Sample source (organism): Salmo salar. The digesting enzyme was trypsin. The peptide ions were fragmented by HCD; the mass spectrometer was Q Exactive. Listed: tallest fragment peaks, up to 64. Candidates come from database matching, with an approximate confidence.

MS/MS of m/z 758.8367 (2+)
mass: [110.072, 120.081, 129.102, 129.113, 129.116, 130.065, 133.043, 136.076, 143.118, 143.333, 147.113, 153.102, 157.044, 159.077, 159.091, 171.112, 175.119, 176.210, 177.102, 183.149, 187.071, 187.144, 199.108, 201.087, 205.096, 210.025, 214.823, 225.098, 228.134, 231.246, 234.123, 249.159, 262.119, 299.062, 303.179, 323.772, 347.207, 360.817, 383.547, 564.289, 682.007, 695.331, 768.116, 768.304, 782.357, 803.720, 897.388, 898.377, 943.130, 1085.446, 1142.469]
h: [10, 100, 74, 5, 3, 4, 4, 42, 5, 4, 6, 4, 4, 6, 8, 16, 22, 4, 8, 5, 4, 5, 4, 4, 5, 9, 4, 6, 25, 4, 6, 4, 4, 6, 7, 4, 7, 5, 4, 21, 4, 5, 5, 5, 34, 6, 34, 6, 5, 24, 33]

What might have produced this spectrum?
LGGFGGMDSMGGFGAR 99%

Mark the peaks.
175.119 [y1 +R], 303.179 [y3 +GA], 564.289 [y6 +GGF], 695.331 [y7 +M], 782.357 [y8 +S], 897.388 [y9 +D], 1085.446 [y11 +GM], 1142.469 [y12 +G], 171.112 [b2 +LG], 228.134 [b3 +G], 153.102 [b2-H2O], 143.118 [a2], 177.102 [internal GF-CO], 205.096 [internal GF], 262.119 [internal GGF], 120.081 [F immonium], 129.113 [R immonium]

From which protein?
Myelin expression factor 2 isoform X1 (LOC106562540, A0A1S3KWH0), residues 414 to 429; number of other genes with the same peptide: 1.

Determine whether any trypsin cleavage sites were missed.
No site was missed.